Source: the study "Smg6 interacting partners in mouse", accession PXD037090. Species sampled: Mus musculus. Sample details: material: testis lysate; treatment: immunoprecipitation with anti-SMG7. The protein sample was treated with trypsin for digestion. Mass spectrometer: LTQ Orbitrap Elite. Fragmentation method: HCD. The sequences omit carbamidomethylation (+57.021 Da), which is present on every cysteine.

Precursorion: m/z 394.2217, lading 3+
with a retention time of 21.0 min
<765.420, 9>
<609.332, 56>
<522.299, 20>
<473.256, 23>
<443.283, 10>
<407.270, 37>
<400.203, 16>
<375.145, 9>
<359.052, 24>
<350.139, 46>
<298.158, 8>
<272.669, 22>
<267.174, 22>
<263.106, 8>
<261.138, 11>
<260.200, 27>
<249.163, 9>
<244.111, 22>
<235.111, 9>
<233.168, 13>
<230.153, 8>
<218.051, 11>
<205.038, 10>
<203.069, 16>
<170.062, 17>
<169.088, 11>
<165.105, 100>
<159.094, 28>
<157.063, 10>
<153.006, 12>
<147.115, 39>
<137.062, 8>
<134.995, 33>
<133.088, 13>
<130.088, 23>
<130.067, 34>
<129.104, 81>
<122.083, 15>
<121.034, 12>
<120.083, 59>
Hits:
#1 TKWGVSDFIK (prob. 0.90)
Calculated mass: 1179.6288 Da | Share of listed intensity explained: 48% | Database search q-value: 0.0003 | Precursor neutral mass: 1179.643 Da
Peak assignments: 129.10 is y1-H2O+, 120.08 is F immonium, 609.33 is y5+, 350.14 is internal SDF, 147.12 is y1+, 407.27 is y3+, 159.09 is W immonium, 260.20 is y2+, 473.26 is b4+, 130.09 is y1-NH3+, 522.30 is y4+, 765.42 is y7+, 230.15 is b2+